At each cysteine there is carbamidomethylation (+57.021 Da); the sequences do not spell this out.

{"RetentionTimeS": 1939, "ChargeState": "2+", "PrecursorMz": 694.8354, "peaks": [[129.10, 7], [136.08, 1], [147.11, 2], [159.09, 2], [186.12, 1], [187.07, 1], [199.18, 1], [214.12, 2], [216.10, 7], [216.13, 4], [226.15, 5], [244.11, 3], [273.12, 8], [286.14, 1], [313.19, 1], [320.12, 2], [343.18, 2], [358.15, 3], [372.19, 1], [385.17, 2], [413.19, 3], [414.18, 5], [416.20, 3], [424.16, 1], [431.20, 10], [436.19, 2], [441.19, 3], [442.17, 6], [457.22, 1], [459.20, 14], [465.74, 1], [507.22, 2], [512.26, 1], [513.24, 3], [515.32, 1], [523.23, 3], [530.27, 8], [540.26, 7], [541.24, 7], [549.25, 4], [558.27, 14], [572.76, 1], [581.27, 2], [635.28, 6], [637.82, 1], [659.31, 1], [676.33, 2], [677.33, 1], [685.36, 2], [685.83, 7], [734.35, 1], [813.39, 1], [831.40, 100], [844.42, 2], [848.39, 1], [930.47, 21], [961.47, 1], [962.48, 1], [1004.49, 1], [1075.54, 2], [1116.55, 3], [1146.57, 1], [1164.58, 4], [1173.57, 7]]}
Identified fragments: 147.11 y1, 436.19 y3, 507.22 y4, 635.28 y6, 734.35 y7, 831.40 y8, 416.20 y8++, 930.47 y9, 465.74 y9++, 1116.55 y10, 1173.57 y11, 216.10 b2, 273.12 b3, 459.20 b4, 558.27 b5, 129.10 y1-H2O, 813.39 y8-H2O, 441.19 b4-H2O, 442.17 b4-NH3, 540.26 b5-H2O, 541.24 b5-NH3, 431.20 a4, 530.27 a5, 685.83 precursor-H2O++, 244.11 int(GW), 343.18 int(GWV), 358.15 int(NGW), 457.22 int(NGWV), 159.09 imm(W)
Proposed peptides:
1) TNGWVPVGAACEK (confidence 99%)
Mods: only the fixed ones
Mass error: +0.6 ppm
Explained intensity: 78%
Bond coverage: 9 of 12
Order not fixed by the main ion series: T1-N2, G8-A9, C11-E12

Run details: Conditions of this sample: run type: standard. The experiment used HCD for fragmentation. Source: synthetic peptides.